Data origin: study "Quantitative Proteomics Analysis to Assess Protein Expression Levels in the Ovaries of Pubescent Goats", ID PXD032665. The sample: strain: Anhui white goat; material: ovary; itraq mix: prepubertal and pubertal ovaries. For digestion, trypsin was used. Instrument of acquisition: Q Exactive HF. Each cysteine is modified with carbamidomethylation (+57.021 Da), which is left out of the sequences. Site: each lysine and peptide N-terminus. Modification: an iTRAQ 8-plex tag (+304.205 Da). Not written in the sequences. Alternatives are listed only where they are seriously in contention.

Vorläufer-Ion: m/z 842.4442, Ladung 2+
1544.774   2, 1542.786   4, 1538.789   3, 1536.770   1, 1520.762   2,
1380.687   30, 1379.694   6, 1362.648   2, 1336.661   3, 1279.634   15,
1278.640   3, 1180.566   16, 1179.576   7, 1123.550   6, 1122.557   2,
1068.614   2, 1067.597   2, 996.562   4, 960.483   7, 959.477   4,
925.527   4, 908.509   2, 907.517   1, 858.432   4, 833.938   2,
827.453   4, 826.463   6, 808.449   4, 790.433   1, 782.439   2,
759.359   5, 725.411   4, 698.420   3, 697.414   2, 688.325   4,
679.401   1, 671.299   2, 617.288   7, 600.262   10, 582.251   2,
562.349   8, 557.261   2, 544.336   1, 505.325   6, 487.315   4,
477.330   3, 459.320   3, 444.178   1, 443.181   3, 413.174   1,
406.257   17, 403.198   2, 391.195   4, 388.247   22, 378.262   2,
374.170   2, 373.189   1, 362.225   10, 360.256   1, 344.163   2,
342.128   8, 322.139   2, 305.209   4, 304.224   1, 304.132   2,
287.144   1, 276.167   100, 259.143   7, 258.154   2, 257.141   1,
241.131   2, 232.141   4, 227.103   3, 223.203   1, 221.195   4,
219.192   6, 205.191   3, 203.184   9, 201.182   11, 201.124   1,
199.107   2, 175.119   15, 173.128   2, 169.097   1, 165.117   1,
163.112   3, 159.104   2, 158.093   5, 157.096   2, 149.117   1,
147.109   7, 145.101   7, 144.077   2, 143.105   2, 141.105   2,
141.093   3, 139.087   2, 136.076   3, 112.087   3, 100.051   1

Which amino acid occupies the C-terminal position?
Arginine, symbol R.

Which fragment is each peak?
112.087 -> imm R-NH3; 136.076 -> imm Y; 157.096 -> internal-VG; 158.093 -> y1-NH3; 169.097 -> internal-AP; 173.128 -> internal-TV-CO; 175.119 -> y1; 199.107 -> internal-PE-CO; 201.124 -> internal-TV; 227.103 -> internal-PE; 258.154 -> y2-H2O; 259.143 -> y2-NH3; 276.167 -> y2; 322.139 -> internal-GYT; 342.128 -> internal-PED; 373.189 -> y3-H2O; 374.170 -> y3-NH3; 378.262 -> a1; 391.195 -> y3; 406.257 -> b1; 477.330 -> a2; 487.315 -> b2-H2O; 505.325 -> b2; 544.336 -> b3-H2O; 562.349 -> b3; 600.262 -> y5-NH3; 617.288 -> y5; 671.299 -> y6-NH3; 688.325 -> y6; 697.414 -> a4; 725.411 -> b4; 759.359 -> y7; 808.449 -> b5-H2O; 826.463 -> b5; 833.938 -> p-NH3(2+); 858.432 -> y8; 907.517 -> b6-H2O; 925.527 -> b6; 959.477 -> y9; 996.562 -> b7; 1067.597 -> b8; 1122.557 -> y10; 1179.576 -> y11; 1278.640 -> y12

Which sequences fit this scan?
1. TVGYTVAAPEDTR [very high, 99%]